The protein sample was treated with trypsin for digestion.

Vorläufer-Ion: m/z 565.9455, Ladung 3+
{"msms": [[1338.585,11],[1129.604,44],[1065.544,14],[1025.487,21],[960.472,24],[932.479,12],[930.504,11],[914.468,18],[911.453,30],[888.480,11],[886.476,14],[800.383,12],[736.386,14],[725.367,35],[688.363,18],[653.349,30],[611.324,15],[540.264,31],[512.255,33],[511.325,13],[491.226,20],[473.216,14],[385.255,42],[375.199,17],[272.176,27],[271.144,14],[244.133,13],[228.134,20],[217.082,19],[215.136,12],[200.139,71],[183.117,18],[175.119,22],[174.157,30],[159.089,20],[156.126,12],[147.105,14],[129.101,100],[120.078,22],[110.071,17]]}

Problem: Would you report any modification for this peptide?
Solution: No, there is none to report.

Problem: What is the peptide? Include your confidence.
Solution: NLIDNTNWNVHAER
Conf.: 99%

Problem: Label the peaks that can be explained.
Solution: 110.07 = immonium H, 159.09 = immonium W, 175.12 = y1+, 200.14 = a2+, 228.13 = b2+, 375.20 = y3+, 512.26 = y4+, 611.32 = y5+, 725.37 = y6+, 911.45 = y7+, 1025.49 = y8+, 1338.59 = y11-NH3+

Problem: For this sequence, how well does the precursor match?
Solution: With a calculated m/z of 565.9448, the error comes to +1.3 ppm.

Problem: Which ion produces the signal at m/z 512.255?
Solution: The signal at m/z 512.255 is annotated y4+: the last 4 residues (HAER), charge 1+.

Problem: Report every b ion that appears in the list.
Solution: b2.

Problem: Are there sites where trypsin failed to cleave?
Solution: There are none.